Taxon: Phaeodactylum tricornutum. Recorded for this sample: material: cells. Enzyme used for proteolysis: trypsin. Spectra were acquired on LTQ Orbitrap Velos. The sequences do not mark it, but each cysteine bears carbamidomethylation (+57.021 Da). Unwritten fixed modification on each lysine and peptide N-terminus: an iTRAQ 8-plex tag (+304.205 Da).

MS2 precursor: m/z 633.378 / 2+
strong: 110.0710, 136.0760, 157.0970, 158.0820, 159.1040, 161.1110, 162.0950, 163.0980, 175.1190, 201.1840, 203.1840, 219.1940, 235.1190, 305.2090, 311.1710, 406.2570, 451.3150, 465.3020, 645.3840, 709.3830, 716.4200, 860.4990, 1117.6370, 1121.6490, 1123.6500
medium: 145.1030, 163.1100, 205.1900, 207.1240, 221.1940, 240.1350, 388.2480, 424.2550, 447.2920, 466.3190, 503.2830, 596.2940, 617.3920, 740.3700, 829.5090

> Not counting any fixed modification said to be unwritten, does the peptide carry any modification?
No, there is none to report.

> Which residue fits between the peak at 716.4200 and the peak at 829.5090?
A difference of 113.0890 is observed; it matches leucine or isoleucine (L/I), residue mass 113.0841.

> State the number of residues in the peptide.
Its length is 9 residues.

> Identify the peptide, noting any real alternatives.
- TPAAAIYVR (prob. 99%)

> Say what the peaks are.
* 136.08 = Imm-Y
* 175.12 = y1
* 240.14 = int. PAA
* 311.17 = int. PAAA
* 406.26 = b1
* 424.26 = int. PAAAI
* 617.39 = a4
* 645.38 = b4
* 716.42 = b5
* 829.51 = b6
* 860.50 = y8